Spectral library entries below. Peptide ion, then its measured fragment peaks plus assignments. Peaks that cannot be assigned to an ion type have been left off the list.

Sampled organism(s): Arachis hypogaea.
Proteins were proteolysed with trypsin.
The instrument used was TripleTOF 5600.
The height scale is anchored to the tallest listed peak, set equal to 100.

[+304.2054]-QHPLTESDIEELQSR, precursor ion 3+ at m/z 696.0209
110.0722 94 Imm-H
175.1160 17 y1
285.6710 31 b2^2
334.2008 15 b3^2
390.7326 17 b4^2
405.2722 44 a1
433.1614 22 internal TESD
433.2731 100 b1
503.3026 41 y4
542.3297 71 a2
570.3375 92 b2
632.3411 53 y5
761.3911 60 y6
874.4520 47 y7
989.4946 49 y8
1076.5017 38 y9
1187.5360 18 y10-H2O
1205.5726 26 y10
1306.6106 29 y11
1516.7463 17 y13
Conf.: 0.99

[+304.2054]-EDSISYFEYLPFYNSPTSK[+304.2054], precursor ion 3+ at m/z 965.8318
136.0741 100 Imm-Y
305.2110 16 tag ion
408.1922 15 internal PFY
434.2514 39 b1
538.3544 10 y2
549.2908 23 b2
636.3200 29 b3
736.4480 14 y4
818.4227 32 b5-H2O
823.4805 15 y5
937.5134 21 y6
981.4875 14 b6-H2O
999.4751 13 b6
1100.5973 9 y7
1146.5554 23 b7
1275.5981 16 b8
1344.7113 10 y9
Conf.: 0.99